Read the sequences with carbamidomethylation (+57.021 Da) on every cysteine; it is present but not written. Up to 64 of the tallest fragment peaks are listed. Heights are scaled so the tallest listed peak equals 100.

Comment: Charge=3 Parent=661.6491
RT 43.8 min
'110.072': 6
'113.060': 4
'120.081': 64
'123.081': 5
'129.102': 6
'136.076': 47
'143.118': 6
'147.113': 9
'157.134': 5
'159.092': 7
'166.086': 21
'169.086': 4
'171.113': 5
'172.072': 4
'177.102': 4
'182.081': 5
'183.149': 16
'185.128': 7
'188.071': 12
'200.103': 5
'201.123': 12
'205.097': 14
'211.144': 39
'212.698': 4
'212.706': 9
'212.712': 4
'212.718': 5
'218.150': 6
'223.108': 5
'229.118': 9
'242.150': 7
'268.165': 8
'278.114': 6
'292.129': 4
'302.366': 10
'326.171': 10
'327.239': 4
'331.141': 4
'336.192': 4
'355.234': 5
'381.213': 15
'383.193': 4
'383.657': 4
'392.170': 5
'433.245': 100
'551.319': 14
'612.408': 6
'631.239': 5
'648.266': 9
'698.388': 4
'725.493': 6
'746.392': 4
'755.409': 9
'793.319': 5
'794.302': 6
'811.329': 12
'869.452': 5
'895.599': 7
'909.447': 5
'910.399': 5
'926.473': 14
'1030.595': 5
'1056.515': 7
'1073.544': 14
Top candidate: TGLDM[Oxidation]NYVFGNGFGIYAK
Probability correct: 99%
PTMs: oxidation on M5
Chemical formula: C91H131N21O27S
Monoisotopic mass: 1981.9244 Da
Backbone bonds with an ion: 11 of 17
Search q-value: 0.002
Neutral mass: 1981.925 Da
Peak labels: 120.081 (immonium F); 129.102 (y1-H2O); 136.076 (immonium Y); 147.113 (y1); 201.123 (y2-NH3); 218.150 (y2); 381.213 (y3); 551.319 (y5); 631.239 (b6-NH3); 648.266 (b6); 698.388 (y6); 755.409 (y7); 793.319 (b7-H2O); 794.302 (b7-NH3); 811.329 (b7); 869.452 (y8); 909.447 (y9-NH3); 910.399 (b8); 926.473 (y9); 1056.515 (y10-NH3); 1073.544 (y10)

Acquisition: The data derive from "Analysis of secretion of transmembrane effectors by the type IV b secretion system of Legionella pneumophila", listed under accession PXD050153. Sample species: Legionella pneumophila. enzyme=trypsin. Setup: Q Exactive, HCD.